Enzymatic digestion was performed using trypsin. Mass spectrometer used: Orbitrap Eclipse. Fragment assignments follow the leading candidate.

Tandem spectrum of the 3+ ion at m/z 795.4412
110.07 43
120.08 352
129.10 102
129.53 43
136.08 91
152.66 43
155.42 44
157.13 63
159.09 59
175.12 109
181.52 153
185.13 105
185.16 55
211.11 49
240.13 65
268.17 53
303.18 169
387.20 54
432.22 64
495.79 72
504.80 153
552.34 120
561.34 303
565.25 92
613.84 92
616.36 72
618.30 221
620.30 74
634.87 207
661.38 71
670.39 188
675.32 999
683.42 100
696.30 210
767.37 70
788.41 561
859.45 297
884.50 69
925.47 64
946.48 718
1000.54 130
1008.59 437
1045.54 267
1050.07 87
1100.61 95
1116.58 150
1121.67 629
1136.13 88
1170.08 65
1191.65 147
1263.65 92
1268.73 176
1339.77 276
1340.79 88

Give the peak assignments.
175.12 -> y1+, 303.18 -> y3+, 432.22 -> y4+, 618.30 -> y5+, 675.32 -> y6+, 788.41 -> y7+, 859.45 -> y8+, 946.48 -> y9+, 1045.54 -> y10+, 1116.58 -> y11+, 1263.65 -> y12+, 1000.54 -> y19++, 1050.07 -> y20++, 1100.61 -> y21++, 1136.13 -> y22++, 185.13 -> b2+, 683.42 -> b7+, 1008.59 -> b10+, 504.80 -> b10++, 1121.67 -> b11+, 561.34 -> b11++, 1268.73 -> b12+, 634.87 -> b12++, 1339.77 -> b13+, 670.39 -> b13++, 268.17 -> b3-H2O+, 495.79 -> b10-H2O++, 552.34 -> b11-H2O++, 661.38 -> b13-H2O++, 157.13 -> a2+, 120.08 -> immonium F, 159.09 -> immonium W

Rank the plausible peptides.
IATVAARPVEIFAVSALGWEGAR (0.99)

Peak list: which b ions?
b2, b7, b10, b11, b12 and b13.

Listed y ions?
y1, y3, y4, y5, y6, y7, y8, y9, y10, y11, y12, y19, y20, y21 and y22.

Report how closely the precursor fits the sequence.
+0.2 ppm, based on a calculated m/z of 795.4410.

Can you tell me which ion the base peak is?
m/z 675.32 is assigned as y6+, that is, the last 6 residues (GWEGAR), charge 1+.